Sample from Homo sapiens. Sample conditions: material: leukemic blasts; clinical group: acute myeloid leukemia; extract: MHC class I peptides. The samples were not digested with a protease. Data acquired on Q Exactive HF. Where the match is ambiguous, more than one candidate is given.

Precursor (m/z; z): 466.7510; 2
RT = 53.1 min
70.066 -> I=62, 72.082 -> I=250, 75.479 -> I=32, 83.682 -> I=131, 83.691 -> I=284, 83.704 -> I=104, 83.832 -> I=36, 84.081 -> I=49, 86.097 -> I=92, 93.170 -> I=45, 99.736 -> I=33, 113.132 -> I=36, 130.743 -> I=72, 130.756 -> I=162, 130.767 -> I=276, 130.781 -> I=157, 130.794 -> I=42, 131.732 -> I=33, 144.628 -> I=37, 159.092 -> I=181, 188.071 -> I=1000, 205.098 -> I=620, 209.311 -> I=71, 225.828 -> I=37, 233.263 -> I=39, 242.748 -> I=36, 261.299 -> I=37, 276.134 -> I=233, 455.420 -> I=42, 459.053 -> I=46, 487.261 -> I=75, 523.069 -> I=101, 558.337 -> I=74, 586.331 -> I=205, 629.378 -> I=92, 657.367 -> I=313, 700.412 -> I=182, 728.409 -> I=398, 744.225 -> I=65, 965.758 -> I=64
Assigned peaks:
* 205.098 = y1 +W
* 276.134 = y2 +A
* 487.261 = b5
* 586.331 = b6 +V
* 657.367 = b7 +A
* 728.409 = b8 +A
* 558.337 = a6
* 629.378 = a7
* 700.412 = a8
* 72.082 = immonium V
* 159.092 = immonium W
Peptide call: RSAATVAAW
Confidence in the match: 98%
Elemental formula: C41H65N13O12
Calculated mass: 931.4876 Da
Explained intensity: 45%
Bond coverage: 4 of 8
Measured neutral mass: 931.487 Da